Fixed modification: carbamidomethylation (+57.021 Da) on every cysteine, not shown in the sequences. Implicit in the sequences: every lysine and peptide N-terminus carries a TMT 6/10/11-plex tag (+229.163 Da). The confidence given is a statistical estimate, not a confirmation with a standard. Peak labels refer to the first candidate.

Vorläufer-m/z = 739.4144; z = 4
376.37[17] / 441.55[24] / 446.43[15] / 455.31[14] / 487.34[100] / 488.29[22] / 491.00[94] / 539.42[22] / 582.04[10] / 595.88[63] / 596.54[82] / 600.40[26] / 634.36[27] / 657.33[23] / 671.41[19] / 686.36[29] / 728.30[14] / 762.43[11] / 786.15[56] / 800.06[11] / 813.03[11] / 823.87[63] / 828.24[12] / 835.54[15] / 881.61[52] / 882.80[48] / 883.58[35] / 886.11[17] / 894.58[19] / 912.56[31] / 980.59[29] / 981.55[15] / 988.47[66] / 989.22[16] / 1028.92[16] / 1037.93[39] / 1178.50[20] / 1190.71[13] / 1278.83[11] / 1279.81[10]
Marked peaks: 487.34 -> y4, 600.40 -> y5 +L, 671.41 -> y6 +A, 881.61 -> y8 +PL, 441.55 -> y8^2, 786.15 -> y15^2, 988.47 -> y19^2, 455.31 -> b6^2, 980.59 -> b7 +A, 491.00 -> b7^2, 539.42 -> b8^2 +P, 1190.71 -> b9 +L, 595.88 -> b9^2, 1037.93 -> b18^2, 1178.50 -> b21^2 +PLA, 488.29 -> y4 13C, 981.55 -> b7 13C
Top candidate: HVEVSQAPLPPAPAYLSSPLALPSQR (strong)
Modified residues: only the fixed ones; Bonds covered: 9 of 25; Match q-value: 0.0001; Order taken from the database: H1-Q6, A12-S18, P19-L20, P23-R26

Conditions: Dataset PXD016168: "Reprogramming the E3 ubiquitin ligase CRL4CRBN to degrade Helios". Biological source: Homo sapiens. Conditions of this sample: run type: fraction series; strain: Jurkat; material: cells; health: T-cell acute lymphoblastic leukemia cell line; time: 4 hours; tmt channels: vehicle (DMSO) x3, ALV1 1 µM, ALV2 1 µM; fraction: 8. Protein digestion was performed with trypsin. The peptide ions were fragmented by CID; the mass spectrometer was Orbitrap Fusion Lumos. MS2 resolution: low (0.5 m/z tolerance).